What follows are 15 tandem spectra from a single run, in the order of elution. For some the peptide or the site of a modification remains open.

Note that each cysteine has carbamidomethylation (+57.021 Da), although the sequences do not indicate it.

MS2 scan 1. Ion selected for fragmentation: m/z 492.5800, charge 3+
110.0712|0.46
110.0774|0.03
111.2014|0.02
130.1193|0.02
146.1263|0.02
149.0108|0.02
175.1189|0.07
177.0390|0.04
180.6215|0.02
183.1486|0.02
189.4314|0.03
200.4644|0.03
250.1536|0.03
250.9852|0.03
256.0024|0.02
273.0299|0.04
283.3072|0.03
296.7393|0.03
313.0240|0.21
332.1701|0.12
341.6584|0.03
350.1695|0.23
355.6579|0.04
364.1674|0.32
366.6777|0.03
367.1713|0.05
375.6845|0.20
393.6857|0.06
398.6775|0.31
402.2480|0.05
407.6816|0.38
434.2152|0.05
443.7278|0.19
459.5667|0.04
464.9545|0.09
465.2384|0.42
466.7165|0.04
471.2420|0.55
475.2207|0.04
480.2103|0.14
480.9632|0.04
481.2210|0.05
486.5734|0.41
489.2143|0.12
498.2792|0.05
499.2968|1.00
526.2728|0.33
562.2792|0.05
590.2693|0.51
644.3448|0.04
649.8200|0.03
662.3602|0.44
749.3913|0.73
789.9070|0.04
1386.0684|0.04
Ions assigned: y1 = 175.1189, y3 = 402.2480, y4 = 499.2968, y4²⁺ = 250.1536, y5 = 662.3602, y6 = 749.3913, y7²⁺ = 443.7278, b5 = 590.2693, b6²⁺ = 364.1674, b7²⁺ = 407.6816, b8²⁺ = 489.2143, b5-CH4SO = 526.2728, b6-NH3²⁺ = 355.6579, b7-H2O²⁺ = 398.6775, b8-H2O²⁺ = 480.2103, parent-CH4SO³⁺ = 471.2420, parent-H2O³⁺ = 486.5734, imm(H) = 110.0712
Peptide call: RM(ox)ASQHSYPLNR
Chance of being right: 90%
Elemental formula: C61H98N22O19S
Source protein: Protein chibby homolog 2 (CBY2, Q8NA61)
Position in protein: 83-94
Taxon: Homo sapiens
Precursor neutral mass: 1474.718 Da

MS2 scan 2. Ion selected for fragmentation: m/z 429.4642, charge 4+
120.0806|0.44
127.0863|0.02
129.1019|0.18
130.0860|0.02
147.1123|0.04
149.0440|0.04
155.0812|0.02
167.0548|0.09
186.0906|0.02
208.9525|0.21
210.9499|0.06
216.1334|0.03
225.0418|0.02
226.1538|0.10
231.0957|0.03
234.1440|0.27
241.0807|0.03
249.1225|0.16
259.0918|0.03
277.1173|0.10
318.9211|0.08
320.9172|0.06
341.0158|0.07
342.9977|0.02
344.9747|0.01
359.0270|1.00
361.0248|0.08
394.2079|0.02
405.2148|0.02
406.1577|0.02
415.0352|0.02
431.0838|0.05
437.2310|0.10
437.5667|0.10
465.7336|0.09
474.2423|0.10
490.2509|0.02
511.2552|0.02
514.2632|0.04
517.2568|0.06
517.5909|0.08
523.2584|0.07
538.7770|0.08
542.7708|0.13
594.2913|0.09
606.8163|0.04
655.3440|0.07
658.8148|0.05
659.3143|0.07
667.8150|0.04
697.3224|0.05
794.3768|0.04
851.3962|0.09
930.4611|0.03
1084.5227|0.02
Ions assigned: y1 = 147.1123, y2 = 234.1440, y8 = 930.4611, y8²⁺ = 465.7336, y9²⁺ = 514.2632, y10²⁺ = 542.7708, y11²⁺ = 606.8163, y12²⁺ = 655.3440, y12³⁺ = 437.2310, y14³⁺ = 523.2584, b2 = 277.1173, b3 = 406.1577, y1-H2O = 129.1019, y1-NH3 = 130.0860, y2-H2O = 216.1334, y4-NH3²⁺ = 231.0957, a2 = 249.1225, int PARQED = 697.3224, imm(F) = 120.0806, y12³⁺ isotope = 437.5667
Peptide call: FEEPKGPPARQEDSK
Chance of being right: 99%
Elemental formula: C74H115N21O26
Source protein: Protein chibby homolog 2 (CBY2, Q8NA61)
Position in protein: 308-322
Taxon: Homo sapiens
Precursor neutral mass: 1713.828 Da

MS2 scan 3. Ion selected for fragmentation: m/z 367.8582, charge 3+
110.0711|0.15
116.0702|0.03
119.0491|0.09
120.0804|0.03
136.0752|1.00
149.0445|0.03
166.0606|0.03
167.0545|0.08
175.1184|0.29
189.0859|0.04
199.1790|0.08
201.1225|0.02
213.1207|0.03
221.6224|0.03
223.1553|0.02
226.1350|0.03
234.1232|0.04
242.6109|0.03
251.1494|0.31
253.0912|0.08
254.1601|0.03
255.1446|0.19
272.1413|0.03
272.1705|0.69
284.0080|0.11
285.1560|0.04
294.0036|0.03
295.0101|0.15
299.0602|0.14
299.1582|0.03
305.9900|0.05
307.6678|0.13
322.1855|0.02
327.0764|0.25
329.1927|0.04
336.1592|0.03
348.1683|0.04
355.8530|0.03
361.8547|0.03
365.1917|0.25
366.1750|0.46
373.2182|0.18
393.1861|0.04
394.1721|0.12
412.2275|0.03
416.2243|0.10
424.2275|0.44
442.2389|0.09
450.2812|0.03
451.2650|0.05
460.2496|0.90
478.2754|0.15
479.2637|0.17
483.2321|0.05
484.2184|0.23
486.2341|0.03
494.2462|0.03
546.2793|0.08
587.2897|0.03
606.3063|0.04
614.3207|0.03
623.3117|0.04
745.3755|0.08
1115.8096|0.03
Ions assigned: y1 = 175.1184, y2 = 272.1705, y3 = 373.2182, y4 = 460.2496, y5 = 623.3117, b2 = 251.1494, b3 = 366.1750, b4 = 479.2637, y2-H2O = 254.1601, y2-NH3 = 255.1446, y4-H2O = 442.2389, y4-H2O²⁺ = 221.6224, y8-NH3²⁺ = 486.2341, b3-H2O = 348.1683, a2 = 223.1553, a4 = 451.2650, parent-H2O³⁺ = 361.8547, int ST = 189.0859, int HN(deam) = 253.0912, imm(H) = 110.0711, imm(Y) = 136.0752
Peptide call: LHN(deam)LYSTPR
Chance of being right: 98%
Elemental formula: C49H76N14O15
Source protein: Protein chibby homolog 2 (CBY2, Q8NA61)
Position in protein: 62-70
Taxon: Homo sapiens
Precursor neutral mass: 1100.553 Da

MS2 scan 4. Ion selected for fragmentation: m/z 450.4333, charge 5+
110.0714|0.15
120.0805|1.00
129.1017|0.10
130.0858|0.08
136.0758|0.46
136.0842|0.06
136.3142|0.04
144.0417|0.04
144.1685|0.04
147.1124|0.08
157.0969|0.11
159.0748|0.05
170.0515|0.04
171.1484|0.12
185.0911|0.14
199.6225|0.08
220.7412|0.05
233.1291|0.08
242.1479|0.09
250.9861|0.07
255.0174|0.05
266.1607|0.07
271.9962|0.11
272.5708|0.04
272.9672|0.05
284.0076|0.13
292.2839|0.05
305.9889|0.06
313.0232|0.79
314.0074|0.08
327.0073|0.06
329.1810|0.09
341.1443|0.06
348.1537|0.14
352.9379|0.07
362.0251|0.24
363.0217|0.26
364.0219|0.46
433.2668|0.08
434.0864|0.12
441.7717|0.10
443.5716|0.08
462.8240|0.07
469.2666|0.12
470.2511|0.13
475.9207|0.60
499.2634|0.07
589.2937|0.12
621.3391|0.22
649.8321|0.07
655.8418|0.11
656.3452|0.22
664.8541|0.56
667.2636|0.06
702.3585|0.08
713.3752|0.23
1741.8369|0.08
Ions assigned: y1 = 147.1124, y10²⁺ = 621.3391, y11²⁺ = 664.8541, y11³⁺ = 443.5716, y12²⁺ = 713.3752, y12³⁺ = 475.9207, b2 = 242.1479, b3 = 329.1810, b5 = 589.2937, y1-H2O = 129.1017, y1-NH3 = 130.0858, y2-H2O = 266.1607, y11-H2O²⁺ = 655.8418, y11-NH3²⁺ = 656.3452, int SP-CO = 157.0969, int SA = 159.0748, int SP = 185.0911, int SPY = 348.1537, imm(H) = 110.0714, imm(F) = 120.0805, imm(Y) = 136.0758
Peptide call: LQSPYFSPSASFHHKLHHK
Chance of being right: 90%
Elemental formula: C105H150N30O26
Source protein: Protein chibby homolog 2 (CBY2, Q8NA61)
Position in protein: 142-160
Taxon: Homo sapiens
Precursor neutral mass: 2247.130 Da

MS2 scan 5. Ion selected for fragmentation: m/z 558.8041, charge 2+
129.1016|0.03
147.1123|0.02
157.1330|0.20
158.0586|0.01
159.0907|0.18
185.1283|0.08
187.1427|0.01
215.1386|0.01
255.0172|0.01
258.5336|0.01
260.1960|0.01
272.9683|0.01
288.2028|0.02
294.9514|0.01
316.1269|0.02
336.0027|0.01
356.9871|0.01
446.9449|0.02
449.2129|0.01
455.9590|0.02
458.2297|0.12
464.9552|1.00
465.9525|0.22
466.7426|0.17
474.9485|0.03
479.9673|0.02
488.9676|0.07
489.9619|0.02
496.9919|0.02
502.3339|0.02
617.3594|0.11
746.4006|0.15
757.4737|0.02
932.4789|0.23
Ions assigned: y1 = 147.1123, y2 = 260.1960, y4 = 502.3339, y5 = 617.3594, y6 = 746.4006, y7 = 932.4789, y7²⁺ = 466.7426, b2 = 185.1283, y1-H2O = 129.1016, y7-NH3²⁺ = 458.2297, a2 = 157.1330, int WE = 316.1269, imm(W) = 159.0907
Peptide call: ALWEN(deam)NKLK
Chance of being right: 95%
Elemental formula: C51H81N13O15
Source protein: Protein chibby homolog 2 (CBY2, Q8NA61)
Position in protein: 399-407
Taxon: Homo sapiens
Precursor neutral mass: 1115.594 Da

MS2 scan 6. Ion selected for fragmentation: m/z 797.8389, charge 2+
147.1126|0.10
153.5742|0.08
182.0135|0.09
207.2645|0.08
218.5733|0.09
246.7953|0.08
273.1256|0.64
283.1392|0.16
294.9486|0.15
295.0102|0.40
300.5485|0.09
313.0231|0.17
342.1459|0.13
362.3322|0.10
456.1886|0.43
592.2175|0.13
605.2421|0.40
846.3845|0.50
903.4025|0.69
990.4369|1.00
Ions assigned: y1 = 147.1126, y8 = 846.3845, y9 = 903.4025, y10 = 990.4369, b2 = 273.1256, b5 = 605.2421, b3-H2O = 342.1459, b4-H2O = 456.1886
Peptide call: (ac)-MVSNMSGPSGEEEAK
Chance of being right: 90%
Elemental formula: C63H103N17O27S2
Source protein: Protein chibby homolog 2 (CBY2, Q8NA61)
Position in protein: 330-344
Taxon: Homo sapiens
Precursor neutral mass: 1593.663 Da

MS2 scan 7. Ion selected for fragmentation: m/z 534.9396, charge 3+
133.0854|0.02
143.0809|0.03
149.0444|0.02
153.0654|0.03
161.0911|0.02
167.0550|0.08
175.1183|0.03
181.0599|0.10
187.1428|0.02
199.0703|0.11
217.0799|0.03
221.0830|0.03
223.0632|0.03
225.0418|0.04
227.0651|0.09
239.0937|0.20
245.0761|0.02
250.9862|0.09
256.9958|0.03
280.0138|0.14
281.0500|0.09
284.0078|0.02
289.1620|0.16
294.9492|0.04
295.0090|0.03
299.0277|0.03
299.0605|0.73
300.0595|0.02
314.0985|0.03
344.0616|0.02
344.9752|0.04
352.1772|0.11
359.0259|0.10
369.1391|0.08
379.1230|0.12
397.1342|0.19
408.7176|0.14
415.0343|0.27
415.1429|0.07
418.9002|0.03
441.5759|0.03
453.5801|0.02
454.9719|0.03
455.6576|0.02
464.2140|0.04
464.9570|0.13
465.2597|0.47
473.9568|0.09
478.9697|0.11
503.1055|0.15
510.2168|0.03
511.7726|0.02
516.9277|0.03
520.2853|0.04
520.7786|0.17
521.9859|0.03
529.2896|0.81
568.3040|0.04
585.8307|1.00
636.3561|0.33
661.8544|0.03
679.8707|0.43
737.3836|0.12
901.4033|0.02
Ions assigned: y1 = 175.1183, y2 = 289.1620, y5²⁺ = 352.1772, y6²⁺ = 408.7176, y7²⁺ = 465.2597, y8²⁺ = 529.2896, y9²⁺ = 585.8307, y10²⁺ = 636.3561, y11²⁺ = 679.8707, y11³⁺ = 453.5801, y12²⁺ = 737.3836, b2 = 245.0761, y8-H2O²⁺ = 520.2853, y8-NH3²⁺ = 520.7786, b2-H2O = 227.0651, b3-H2O = 314.0985, b4-H2O = 415.1429, a2 = 217.0799
Peptide call: EDSTLQLLREENR
Chance of being right: 99%
Elemental formula: C65H111N21O26
Source protein: Protein chibby homolog 2 (CBY2, Q8NA61)
Position in protein: 243-255
Taxon: Homo sapiens
Precursor neutral mass: 1601.797 Da

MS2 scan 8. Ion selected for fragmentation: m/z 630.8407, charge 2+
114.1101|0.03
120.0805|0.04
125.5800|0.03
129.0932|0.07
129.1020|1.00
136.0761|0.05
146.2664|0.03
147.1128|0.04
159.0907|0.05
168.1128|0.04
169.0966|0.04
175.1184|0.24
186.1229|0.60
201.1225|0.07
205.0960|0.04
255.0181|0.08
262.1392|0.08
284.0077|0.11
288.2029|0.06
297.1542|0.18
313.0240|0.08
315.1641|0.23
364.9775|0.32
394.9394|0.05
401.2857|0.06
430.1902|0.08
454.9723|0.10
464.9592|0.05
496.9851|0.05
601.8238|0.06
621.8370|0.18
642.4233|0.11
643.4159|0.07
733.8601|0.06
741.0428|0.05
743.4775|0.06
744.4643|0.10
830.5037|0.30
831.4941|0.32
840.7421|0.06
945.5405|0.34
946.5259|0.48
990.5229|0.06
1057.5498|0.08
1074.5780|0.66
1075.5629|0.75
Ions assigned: y1 = 175.1184, y2 = 288.2029, y3 = 401.2857, y5 = 643.4159, y6 = 744.4643, y7 = 831.4941, y8 = 946.5259, y9 = 1075.5629, b2 = 186.1229, b3 = 315.1641, b4 = 430.1902, y9-H2O = 1057.5498, b2-H2O = 168.1128, b2-NH3 = 169.0966, b3-H2O = 297.1542, parent-H2O²⁺ = 621.8370
Peptide call: GKEDSTLQ(deam)LLR
Chance of being right: 99%
Elemental formula: C53H93N15O20
Source protein: Protein chibby homolog 2 (CBY2, Q8NA61)
Position in protein: 241-251
Taxon: Homo sapiens
Precursor neutral mass: 1259.667 Da

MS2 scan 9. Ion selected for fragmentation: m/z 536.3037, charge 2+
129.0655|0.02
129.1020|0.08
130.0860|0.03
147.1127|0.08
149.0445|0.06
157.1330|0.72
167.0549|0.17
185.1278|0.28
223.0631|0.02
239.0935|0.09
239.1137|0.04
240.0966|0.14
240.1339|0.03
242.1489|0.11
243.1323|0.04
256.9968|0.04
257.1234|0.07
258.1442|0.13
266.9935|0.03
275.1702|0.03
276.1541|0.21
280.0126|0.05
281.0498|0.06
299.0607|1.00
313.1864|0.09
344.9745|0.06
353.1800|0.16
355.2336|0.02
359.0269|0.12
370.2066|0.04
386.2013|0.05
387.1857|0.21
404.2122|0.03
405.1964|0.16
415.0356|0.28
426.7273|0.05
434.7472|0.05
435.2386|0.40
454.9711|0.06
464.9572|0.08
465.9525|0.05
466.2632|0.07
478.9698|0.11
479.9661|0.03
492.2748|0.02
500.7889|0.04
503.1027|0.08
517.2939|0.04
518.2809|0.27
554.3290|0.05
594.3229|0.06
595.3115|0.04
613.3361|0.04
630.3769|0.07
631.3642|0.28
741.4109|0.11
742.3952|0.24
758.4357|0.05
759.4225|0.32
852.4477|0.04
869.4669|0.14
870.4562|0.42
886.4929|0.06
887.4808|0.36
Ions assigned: y1 = 147.1127, y2 = 276.1541, y3 = 405.1964, y4 = 518.2809, y5 = 631.3642, y6 = 759.4225, y7 = 887.4808, y8²⁺ = 500.7889, b2 = 185.1278, b3 = 313.1864, b5 = 554.3290, y1-H2O = 129.1020, y1-NH3 = 130.0860, y2-H2O = 258.1442, y3-H2O = 387.1857, y6-H2O = 741.4109, y6-NH3 = 742.3952, y7-H2O = 869.4669, y7-NH3 = 870.4562, y7-H2O²⁺ = 435.2386, y8-NH3²⁺ = 492.2748, a2 = 157.1330, int LQ = 242.1489, int LE = 243.1323, int QQ = 257.1234, int QLL = 355.2336, int LQQ = 370.2066
Peptide call: ALQQLLEQ(deam)K
Chance of being right: 99%
Elemental formula: C47H82N12O16
Source protein: Protein chibby homolog 2 (CBY2, Q8NA61)
Position in protein: 256-264
Taxon: Homo sapiens
Precursor neutral mass: 1070.593 Da

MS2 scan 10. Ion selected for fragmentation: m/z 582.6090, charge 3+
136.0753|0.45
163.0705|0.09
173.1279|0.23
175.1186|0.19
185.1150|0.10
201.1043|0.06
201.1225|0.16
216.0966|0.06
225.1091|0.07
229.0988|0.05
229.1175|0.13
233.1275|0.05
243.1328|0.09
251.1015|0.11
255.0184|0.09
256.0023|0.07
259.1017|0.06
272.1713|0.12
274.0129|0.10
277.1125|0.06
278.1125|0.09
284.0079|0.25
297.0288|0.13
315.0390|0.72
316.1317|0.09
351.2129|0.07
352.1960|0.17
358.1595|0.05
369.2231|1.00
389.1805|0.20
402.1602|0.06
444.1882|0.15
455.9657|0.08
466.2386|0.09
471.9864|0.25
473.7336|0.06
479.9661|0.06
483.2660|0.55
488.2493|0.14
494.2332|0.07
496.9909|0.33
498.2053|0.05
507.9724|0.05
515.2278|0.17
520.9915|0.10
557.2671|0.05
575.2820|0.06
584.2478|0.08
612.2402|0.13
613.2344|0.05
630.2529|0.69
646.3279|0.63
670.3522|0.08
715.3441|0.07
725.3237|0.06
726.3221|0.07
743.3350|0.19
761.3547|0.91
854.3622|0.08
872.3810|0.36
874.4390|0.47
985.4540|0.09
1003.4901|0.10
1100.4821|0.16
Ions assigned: y1 = 175.1186, y2 = 272.1713, y3 = 369.2231, y3²⁺ = 185.1150, y4 = 483.2660, y5 = 646.3279, y6 = 761.3547, y7 = 874.4390, y8 = 1003.4901, b2 = 229.0988, b3 = 316.1317, b4 = 444.1882, b5 = 515.2278, b6 = 630.2529, b7 = 743.3350, b8 = 872.3810, b9 = 985.4540, b10 = 1100.4821, y3-H2O = 351.2129, y3-NH3 = 352.1960, y4-NH3 = 466.2386, b5-NH3 = 498.2053, b6-H2O = 612.2402, b7-H2O = 725.3237, b8-H2O = 854.3622, a2 = 201.1043, a7 = 715.3441, int DL-CO = 201.1225, int SQ = 216.0966, int DL = 229.1175, int LE = 243.1328, int YN = 278.1125, int DLE = 358.1595, int SQAD = 402.1602, imm(Y) = 136.0753
Peptide call: PMSQADLELDYNPPR
Chance of being right: 99%
Elemental formula: C75H116N20O26S
Source protein: Protein chibby homolog 2 (CBY2, Q8NA61)
Position in protein: 106-120
Taxon: Homo sapiens
Precursor neutral mass: 1744.805 Da

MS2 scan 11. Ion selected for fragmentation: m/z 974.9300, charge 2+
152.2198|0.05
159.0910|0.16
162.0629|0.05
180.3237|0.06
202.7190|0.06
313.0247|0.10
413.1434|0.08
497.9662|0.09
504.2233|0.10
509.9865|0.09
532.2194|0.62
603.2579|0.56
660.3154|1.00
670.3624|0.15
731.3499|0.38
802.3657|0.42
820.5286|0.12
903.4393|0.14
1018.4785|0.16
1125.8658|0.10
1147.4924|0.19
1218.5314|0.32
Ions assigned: y6 = 660.3154, y7 = 731.3499, y9 = 903.4393, y10 = 1018.4785, y11 = 1147.4924, y12 = 1218.5314, b4 = 532.2194, b5 = 603.2579, b7 = 802.3657, a4 = 504.2233, imm(W) = 159.0910
Peptide call: (pyro)-QAYWAQAEDTAAPAEESK
Chance of being right: 90%
Elemental formula: C85H121N21O32
Source protein: Protein chibby homolog 2 (CBY2, Q8NA61)
Position in protein: 265-282
Taxon: Homo sapiens
Precursor neutral mass: 1947.845 Da

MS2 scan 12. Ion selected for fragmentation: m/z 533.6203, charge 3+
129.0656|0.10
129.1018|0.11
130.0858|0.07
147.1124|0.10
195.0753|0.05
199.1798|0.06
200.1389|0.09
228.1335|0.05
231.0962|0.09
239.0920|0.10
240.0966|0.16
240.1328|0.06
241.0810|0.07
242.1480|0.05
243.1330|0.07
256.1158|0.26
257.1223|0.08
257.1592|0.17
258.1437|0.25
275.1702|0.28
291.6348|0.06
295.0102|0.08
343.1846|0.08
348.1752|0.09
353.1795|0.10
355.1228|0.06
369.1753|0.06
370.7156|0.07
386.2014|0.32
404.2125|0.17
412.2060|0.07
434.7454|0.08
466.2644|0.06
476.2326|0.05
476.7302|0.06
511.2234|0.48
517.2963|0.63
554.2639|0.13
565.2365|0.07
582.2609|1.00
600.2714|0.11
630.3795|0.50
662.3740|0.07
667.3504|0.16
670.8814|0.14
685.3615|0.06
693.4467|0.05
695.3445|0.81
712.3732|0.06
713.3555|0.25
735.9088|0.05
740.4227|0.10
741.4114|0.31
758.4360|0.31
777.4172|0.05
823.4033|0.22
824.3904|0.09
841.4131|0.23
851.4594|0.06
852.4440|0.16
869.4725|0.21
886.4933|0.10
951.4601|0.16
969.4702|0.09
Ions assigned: y1 = 147.1124, y2 = 275.1702, y3 = 404.2125, y4 = 517.2963, y5 = 630.3795, y6 = 758.4360, y7 = 886.4933, y11²⁺ = 670.8814, b5 = 600.2714, b6 = 713.3555, b7 = 841.4131, b8 = 969.4702, y1-H2O = 129.1018, y1-NH3 = 130.0858, y2-H2O = 257.1592, y2-NH3 = 258.1437, y3-H2O = 386.2014, y6-H2O = 740.4227, y6-NH3 = 741.4114, y6-H2O²⁺ = 370.7156, y7-NH3 = 869.4725, y7-H2O²⁺ = 434.7454, y11-NH3²⁺ = 662.3740, b2-H2O = 241.0810, b3-H2O = 355.1228, b4-H2O = 511.2234, b4-H2O²⁺ = 256.1158, b5-H2O = 582.2609, b5-H2O²⁺ = 291.6348, b6-H2O = 695.3445, b6-H2O²⁺ = 348.1752, b7-H2O = 823.4033, b7-NH3 = 824.3904, b7-H2O²⁺ = 412.2060, b8-H2O = 951.4601, b8-H2O²⁺ = 476.2326, b8-NH3²⁺ = 476.7302, a2 = 231.0962, a6 = 685.3615, int LQ = 242.1480, int LE = 243.1330, int QQ = 257.1223
Peptide call: EENRALQQLLEQK
Chance of being right: 99%
Elemental formula: C67H115N21O24
Source protein: Protein chibby homolog 2 (CBY2, Q8NA61)
Position in protein: 252-264
Taxon: Homo sapiens
Precursor neutral mass: 1597.839 Da

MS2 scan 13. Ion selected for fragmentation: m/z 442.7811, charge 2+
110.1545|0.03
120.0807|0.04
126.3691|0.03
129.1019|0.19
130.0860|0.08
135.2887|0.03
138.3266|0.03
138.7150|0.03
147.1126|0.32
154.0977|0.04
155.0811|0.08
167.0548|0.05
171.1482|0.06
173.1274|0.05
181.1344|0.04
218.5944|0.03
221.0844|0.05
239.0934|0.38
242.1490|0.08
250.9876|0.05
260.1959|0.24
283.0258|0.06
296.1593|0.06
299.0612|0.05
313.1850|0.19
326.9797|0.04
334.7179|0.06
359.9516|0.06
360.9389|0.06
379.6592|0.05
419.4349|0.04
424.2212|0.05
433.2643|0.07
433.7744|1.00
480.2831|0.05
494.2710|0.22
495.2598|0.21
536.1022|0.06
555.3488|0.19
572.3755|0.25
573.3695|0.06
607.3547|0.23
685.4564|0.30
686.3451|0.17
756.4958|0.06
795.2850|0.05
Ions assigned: y1 = 147.1126, y2 = 260.1959, y5 = 572.3755, y6 = 685.4564, y7 = 756.4958, b3 = 313.1850, y1-H2O = 129.1019, y1-NH3 = 130.0860, y5-NH3 = 555.3488, y6-NH3²⁺ = 334.7179, b3-NH3 = 296.1593, b4-NH3 = 424.2212, b5-H2O = 494.2710, b5-NH3 = 495.2598, b6-H2O = 607.3547, parent-H2O²⁺ = 433.7744, int LQ = 242.1490
Peptide call: QALQALLK
Chance of being right: 99%
Elemental formula: C40H73N11O11
Source protein: Protein chibby homolog 2 (CBY2, Q8NA61)
Position in protein: 364-371
Taxon: Homo sapiens
Precursor neutral mass: 883.548 Da

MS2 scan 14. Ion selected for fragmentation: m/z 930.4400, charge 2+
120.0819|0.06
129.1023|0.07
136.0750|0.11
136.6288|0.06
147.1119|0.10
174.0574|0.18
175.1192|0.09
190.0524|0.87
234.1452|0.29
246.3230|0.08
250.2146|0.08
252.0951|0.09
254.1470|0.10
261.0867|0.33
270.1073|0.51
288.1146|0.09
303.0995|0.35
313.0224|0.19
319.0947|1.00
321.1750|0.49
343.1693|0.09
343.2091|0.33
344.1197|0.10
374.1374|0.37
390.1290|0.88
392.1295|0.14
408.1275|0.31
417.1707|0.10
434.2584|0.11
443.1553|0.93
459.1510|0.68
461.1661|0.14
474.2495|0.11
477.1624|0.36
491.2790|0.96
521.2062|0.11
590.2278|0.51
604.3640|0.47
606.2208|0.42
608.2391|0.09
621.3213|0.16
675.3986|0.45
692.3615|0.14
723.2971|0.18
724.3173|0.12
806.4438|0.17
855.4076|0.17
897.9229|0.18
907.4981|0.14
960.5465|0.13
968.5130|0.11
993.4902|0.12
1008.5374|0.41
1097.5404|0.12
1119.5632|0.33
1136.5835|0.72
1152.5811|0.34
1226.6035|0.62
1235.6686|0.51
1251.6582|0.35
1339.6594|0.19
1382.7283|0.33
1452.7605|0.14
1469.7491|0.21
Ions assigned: y1 = 147.1119, y2 = 234.1452, y3 = 321.1750, y4 = 434.2584, y5 = 491.2790, y6 = 604.3640, y7 = 675.3986, y8 = 806.4438, y9 = 907.4981, y10 = 1008.5374, y11 = 1136.5835, y12 = 1235.6686, y13 = 1382.7283, y14 = 1469.7491, y1-H2O = 129.1023, y5-NH3 = 474.2495, y11-NH3 = 1119.5632, imm(F) = 120.0819
Peptide call: (carb)-M(ox)EASFVQTTMALGLSSK
Chance of being right: 99%
Elemental formula: C78H130N20O28S2
Source protein: RUN domain-containing protein 3A (RUNDC3A, Q59EK9)
Position in protein: 1-17
Taxon: Homo sapiens
Precursor neutral mass: 1858.865 Da

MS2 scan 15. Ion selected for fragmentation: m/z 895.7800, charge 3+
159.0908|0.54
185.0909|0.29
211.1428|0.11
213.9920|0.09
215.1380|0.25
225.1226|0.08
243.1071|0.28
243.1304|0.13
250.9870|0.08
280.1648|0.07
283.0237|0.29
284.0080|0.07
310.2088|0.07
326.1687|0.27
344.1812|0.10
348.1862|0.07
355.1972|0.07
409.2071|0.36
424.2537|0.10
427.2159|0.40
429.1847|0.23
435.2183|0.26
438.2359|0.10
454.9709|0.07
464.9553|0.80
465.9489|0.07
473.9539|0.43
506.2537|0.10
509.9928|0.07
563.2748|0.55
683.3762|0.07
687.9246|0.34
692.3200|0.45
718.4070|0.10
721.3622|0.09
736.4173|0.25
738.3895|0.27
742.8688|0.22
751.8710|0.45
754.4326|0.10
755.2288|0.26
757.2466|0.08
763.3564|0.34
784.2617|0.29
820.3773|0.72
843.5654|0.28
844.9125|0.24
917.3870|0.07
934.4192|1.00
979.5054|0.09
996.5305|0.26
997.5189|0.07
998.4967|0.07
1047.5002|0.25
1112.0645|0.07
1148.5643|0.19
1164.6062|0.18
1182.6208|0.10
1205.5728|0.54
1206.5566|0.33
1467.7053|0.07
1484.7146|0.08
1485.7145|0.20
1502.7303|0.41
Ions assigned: y3 = 348.1862, y4 = 435.2183, y5 = 506.2537, y6 = 563.2748, y7 = 692.3200, y8 = 763.3564, y9 = 820.3773, y10 = 934.4192, y11 = 1047.5002, y12 = 1148.5643, y13 = 1205.5728, y16 = 1502.7303, y16²⁺ = 751.8710, y17²⁺ = 844.9125, b2 = 243.1304, b3 = 344.1812, b7 = 754.4326, b9 = 996.5305, b10 = 1182.6208, y10-NH3 = 917.3870, y16-H2O = 1484.7146, y16-NH3 = 1485.7145, y16-H2O²⁺ = 742.8688, y22-NH3²⁺ = 1112.0645, b2-H2O = 225.1226, b3-H2O = 326.1687, b4-H2O = 427.2159, b7-H2O = 736.4173, b9-NH3 = 979.5054, b10-H2O = 1164.6062, a2 = 215.1380, int PS = 185.0909, int PL = 211.1428, int NQ = 243.1071, int PLV = 310.2088, int PSLG = 355.1972, int PLVN = 424.2537, int NQW = 429.1847, int PLVNQW = 738.3895, imm(W) = 159.0908
Peptide call: ELTTPLVNQWPSLGTLNGAEGASNSK with an M+1 precursor
Chance of being right: 40%
Other contenders: ELTTPLVN(deam)QWPSLGTLNGAEGASNSK - 30%; ELTTPLVNQ(deam)WPSLGTLNGAEGASNSK - 15%
Source protein: RUN domain-containing protein 3A (RUNDC3A, Q59EK9)
Position in protein: 335-360
Taxon: Homo sapiens
Precursor neutral mass: 2684.318 Da (M+1 peak)

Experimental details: Organism: Homo sapiens. Digested with trypsin. For these spectra the fragmentation method was HCD.